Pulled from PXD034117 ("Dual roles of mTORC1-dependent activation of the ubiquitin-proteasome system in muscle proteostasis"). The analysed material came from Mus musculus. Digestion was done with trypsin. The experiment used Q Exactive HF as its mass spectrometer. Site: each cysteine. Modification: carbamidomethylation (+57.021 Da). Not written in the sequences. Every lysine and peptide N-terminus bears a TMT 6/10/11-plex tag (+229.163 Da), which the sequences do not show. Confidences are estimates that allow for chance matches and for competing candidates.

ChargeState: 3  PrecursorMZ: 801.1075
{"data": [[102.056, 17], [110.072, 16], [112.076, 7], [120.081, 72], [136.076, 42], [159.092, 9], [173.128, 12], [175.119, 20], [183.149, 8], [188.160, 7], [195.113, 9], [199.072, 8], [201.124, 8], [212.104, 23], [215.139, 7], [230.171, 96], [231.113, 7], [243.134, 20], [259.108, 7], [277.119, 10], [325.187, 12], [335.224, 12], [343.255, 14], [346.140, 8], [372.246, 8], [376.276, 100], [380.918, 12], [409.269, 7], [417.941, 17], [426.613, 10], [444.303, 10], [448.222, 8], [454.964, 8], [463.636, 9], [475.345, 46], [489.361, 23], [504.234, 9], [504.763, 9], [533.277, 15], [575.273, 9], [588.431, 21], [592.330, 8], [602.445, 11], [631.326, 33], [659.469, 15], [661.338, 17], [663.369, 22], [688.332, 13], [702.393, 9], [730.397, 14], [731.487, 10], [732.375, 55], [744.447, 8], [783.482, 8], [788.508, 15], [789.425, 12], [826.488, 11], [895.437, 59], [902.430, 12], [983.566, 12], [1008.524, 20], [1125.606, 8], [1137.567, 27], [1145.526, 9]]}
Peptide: TSDQAYIEFESIEAIVK - 99%
Mods: only the fixed ones
Elemental formula: C103[13C]8H175N21[15N]2O35
Monoisotopic mass: 2400.2830 Da
Error: +7.4 ppm
Intensity explained: 58%
Measured neutral mass: 2400.301 Da
Order not shown by the fragments: T1-D3, F9-I12
Assignments:
376.276,y1
475.345,y2
588.431,y3
659.469,y4
788.508,y5
533.277,b3
661.338,b4
732.375,b5
895.437,b6
1008.524,b7
1137.567,b8
173.128,int(SI-CO)
201.124,int(SI)
215.139,int(IE-CO)
243.134,int(IE)
259.108,int(EF-H2O)
277.119,int(EF)
102.056,imm(E)
120.081,imm(F)
136.076,imm(Y)
230.171,cleaved tag
Probable co-eluting peptide: DATNVGDEGGFAPNILENNEALELLK [z=4] - y2 489.361, y3 602.445, b4 631.326, b5 730.397, y4 731.487, b10 1145.526